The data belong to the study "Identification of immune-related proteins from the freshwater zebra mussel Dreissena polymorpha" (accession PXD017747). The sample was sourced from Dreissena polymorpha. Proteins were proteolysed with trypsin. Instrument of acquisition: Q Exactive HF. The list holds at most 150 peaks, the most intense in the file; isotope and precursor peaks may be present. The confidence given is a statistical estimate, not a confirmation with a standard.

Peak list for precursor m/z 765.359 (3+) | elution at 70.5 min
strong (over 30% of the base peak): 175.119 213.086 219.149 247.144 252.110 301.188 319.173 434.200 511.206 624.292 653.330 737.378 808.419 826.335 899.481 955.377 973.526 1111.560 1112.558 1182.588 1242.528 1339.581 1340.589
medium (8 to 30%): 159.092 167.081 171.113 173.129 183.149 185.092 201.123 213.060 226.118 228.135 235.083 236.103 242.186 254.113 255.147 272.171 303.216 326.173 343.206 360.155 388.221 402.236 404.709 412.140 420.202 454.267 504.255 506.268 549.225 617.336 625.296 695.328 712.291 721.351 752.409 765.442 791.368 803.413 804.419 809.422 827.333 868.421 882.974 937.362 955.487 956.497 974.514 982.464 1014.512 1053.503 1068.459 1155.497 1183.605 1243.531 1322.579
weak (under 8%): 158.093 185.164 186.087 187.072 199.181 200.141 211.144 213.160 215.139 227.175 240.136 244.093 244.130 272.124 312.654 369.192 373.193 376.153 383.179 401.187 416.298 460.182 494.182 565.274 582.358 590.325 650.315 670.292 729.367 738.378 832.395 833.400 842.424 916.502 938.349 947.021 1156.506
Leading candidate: NHC(+57.02)VLIAFPSSLENYDDSGR
Match confidence: firm
Other candidates: none
PTMs: carbamidomethylation on C3
Molecular formula: C98H148N28O34S
Calculated monoisotopic mass: 2293.0433 Da
Explained intensity: 50%
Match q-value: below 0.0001
Protein's organism: Dreissena polymorpha
Precursor neutral mass: 2293.055 Da
Residues whose order the peaks leave open: N1-H2, S18-G19
Peaks accounted for:
- 808.419: b7
- 319.173: y3
- 624.292: b5
- 1339.581: y12
- 826.335: y7
- 737.378: b6
- 175.119: y1
- 511.206: b4
- 434.200: y4
- 955.377: y8
- 1242.528: y11
- 252.110: b2
- 1340.589: y12 13C
- 254.113: int(PSS-H2O)
- 1155.497: y10
- 412.140: b3
- 955.487: b8
- 185.092: int(PS)
- 712.291: y6
- 549.225: y5
- 1243.531: y11 13C
- 809.422: b7 13C
- 625.296: b5 13C
- 1068.459: y9
- 827.333: y7 13C
- 167.081: int(PS-H2O)
- 201.123: int(SL)
- 937.362: y8-H2O
- 173.129: int(SL-CO)
- 235.083: b2-NH3
- 956.497: b8 13C
- 404.709: b7(2+)
- 738.378: b6 13C
- 670.292: y12(2+)
- 1156.506: y10 13C
- 158.093: y1-NH3
- 185.164: int(VL-CO)
- 369.192: b6(2+)
- 938.349: y8-NH3
- 244.093: int(EN)
- 312.654: b5(2+)
- 213.160: int(VL)
- 227.175: int(LI)
- 199.181: int(LI-CO)
- 272.124: int(PSS)
- 373.193: int(C(+57.02)VL)
- 494.182: b4-NH3